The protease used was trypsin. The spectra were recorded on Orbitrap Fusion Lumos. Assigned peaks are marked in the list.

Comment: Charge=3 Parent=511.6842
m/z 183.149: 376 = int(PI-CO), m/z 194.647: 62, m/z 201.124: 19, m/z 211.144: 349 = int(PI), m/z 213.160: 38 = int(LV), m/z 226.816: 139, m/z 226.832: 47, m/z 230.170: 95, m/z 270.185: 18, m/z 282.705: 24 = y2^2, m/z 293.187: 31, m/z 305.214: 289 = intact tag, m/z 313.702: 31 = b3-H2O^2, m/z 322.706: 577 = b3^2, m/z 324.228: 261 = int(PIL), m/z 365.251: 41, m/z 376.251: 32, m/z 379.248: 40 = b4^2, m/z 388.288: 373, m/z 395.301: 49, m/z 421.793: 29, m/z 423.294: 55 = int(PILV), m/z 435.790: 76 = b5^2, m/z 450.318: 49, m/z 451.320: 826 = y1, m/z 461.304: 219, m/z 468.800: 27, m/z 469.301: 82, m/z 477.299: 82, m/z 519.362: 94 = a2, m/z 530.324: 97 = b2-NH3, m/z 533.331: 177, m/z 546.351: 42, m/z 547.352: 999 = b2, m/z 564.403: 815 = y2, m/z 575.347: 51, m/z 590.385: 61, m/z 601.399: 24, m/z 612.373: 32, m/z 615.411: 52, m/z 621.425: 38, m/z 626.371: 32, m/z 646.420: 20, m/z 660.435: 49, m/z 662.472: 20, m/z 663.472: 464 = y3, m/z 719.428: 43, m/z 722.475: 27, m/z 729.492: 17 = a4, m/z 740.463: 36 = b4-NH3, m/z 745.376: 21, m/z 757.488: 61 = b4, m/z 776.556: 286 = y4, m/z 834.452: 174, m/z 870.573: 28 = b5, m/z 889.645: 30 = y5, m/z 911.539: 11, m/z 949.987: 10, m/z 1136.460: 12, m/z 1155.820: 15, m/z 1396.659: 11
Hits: {"NK[TMTpro]PILVIK[TMTpro]": 0.99}
Modifications: a TMTpro tag on K2 and a TMTpro tag on K8; Chemical formula: C60[13C]14H131N13[15N]4O16; Monoisotopic mass: 1532.0311 Da; Precursor mass error: -0.2 ppm; Bond coverage: 6 of 7; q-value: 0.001; Precursor neutral mass: 1532.031 Da